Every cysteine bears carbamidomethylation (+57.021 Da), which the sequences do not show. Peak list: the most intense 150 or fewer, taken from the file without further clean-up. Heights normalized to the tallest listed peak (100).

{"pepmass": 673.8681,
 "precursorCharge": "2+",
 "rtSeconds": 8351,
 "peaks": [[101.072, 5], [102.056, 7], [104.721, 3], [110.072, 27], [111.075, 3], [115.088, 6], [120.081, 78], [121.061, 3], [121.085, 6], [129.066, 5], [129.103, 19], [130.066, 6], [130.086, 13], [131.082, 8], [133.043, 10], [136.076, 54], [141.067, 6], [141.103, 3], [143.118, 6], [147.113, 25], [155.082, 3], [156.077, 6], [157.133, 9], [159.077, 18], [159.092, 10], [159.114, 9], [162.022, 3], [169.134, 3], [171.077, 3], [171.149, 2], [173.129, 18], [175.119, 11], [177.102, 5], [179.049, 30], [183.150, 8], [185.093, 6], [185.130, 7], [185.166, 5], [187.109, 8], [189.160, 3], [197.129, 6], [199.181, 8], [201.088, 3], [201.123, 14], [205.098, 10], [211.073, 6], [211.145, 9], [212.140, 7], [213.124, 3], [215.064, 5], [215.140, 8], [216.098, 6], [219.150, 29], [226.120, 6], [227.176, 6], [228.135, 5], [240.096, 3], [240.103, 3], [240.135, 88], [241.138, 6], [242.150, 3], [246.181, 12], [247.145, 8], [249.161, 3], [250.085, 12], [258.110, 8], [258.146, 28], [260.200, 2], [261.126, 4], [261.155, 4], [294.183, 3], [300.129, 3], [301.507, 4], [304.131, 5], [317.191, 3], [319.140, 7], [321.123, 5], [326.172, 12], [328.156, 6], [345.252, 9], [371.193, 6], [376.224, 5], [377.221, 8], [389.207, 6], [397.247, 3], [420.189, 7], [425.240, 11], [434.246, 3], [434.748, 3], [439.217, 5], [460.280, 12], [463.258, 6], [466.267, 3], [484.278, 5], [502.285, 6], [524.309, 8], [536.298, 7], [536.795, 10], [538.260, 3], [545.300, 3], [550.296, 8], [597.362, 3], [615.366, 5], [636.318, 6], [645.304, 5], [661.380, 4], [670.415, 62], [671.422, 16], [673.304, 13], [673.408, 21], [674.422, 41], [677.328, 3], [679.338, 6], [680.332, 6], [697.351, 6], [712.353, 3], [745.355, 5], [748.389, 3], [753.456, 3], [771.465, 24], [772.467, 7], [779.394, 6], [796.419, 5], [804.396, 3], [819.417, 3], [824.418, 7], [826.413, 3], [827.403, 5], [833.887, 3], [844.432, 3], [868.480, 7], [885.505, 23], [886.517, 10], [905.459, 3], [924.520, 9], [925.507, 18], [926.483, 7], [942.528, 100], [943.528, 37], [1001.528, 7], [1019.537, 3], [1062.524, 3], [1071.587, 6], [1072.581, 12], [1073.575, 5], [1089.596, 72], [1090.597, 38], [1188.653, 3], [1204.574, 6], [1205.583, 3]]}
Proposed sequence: ASVFGNTPLDVVK, 99%
Molecular formula: C61H99N15O19; Precursor mass error: -1.9 ppm; Backbone bonds with an ion: 10 of 12; Neutral mass: 1345.722 Da
Ion assignments: 147.113 -> y1 | 246.181 -> y2 | 345.252 -> y3 | 460.280 -> y4 | 670.415 -> y6 | 771.465 -> y7 | 885.505 -> y8 | 942.528 -> y9 | 1089.596 -> y10 | 545.300 -> y10^2 | 159.077 -> b2 | 258.146 -> b3 | 677.328 -> b7 | 129.103 -> y1-H2O | 130.086 -> y1-NH3 | 753.456 -> y7-H2O | 868.480 -> y8-NH3 | 434.748 -> y8-NH3^2 | 924.520 -> y9-H2O | 925.507 -> y9-NH3 | 463.258 -> y9-NH3^2 | 1071.587 -> y10-H2O | 536.298 -> y10-H2O^2 | 141.067 -> b2-H2O | 240.135 -> b3-H2O | 131.082 -> a2 | 159.114 -> int(SV-CO) | 177.102 -> int(FG-CO) | 183.150 -> int(PL-CO) | 187.109 -> int(SV) | 205.098 -> int(FG) | 211.145 -> int(PL) | 216.098 -> int(NT) | 219.150 -> int(VF-CO) | 247.145 -> int(VF) | 319.140 -> int(FGN) | 326.172 -> int(PLD) | 420.189 -> int(FGNT) | 425.240 -> int(PLDV) | 524.309 -> int(PLDVV) | 120.081 -> imm. F | 121.085 -> imm. F 13C | 241.138 -> b3-H2O 13C | 671.422 -> y6 13C | 772.467 -> y7 13C | 943.528 -> y9 13C | 1090.597 -> y10 13C

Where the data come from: Cleaved with trypsin. Acquisition: HCD on Q Exactive.